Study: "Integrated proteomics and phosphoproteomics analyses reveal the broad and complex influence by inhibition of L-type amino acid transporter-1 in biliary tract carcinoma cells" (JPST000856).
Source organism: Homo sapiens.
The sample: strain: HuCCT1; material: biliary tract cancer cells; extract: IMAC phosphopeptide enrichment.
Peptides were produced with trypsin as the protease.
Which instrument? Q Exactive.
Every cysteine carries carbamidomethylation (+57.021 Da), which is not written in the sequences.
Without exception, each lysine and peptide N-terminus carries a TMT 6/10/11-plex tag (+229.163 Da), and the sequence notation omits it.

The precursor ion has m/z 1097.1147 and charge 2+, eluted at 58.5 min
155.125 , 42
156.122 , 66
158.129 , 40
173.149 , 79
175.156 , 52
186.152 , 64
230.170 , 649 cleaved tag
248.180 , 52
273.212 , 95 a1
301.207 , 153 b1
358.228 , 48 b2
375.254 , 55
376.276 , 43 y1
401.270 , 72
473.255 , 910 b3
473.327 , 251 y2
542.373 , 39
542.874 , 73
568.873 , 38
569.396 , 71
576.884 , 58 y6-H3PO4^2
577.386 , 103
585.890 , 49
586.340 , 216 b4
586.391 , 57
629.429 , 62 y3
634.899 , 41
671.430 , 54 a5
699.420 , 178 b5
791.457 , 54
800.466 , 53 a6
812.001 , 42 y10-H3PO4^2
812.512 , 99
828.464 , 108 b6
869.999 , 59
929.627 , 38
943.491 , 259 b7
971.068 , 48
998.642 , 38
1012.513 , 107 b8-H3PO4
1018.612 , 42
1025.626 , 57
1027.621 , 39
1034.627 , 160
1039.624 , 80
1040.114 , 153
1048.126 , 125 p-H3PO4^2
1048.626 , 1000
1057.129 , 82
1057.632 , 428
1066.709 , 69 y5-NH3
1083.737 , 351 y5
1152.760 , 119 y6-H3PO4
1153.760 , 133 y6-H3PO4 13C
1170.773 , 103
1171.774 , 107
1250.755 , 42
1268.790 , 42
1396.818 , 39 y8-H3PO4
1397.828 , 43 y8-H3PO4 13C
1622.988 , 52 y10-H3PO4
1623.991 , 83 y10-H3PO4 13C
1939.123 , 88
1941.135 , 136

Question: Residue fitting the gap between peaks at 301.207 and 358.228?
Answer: The gap comes to 57.021. The residue that fits is glycine (G), residue mass 57.021.

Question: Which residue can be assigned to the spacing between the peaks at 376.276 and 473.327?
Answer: The difference is 97.051, which corresponds to proline (P), residue mass 97.053.

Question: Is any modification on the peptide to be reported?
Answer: Yes. Modification list: phosphorylation on S8.

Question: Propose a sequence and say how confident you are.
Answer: AGDLLEDS[+79.9663]PKRPK, 99%

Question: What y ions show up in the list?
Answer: y1, y2, y3 and y5.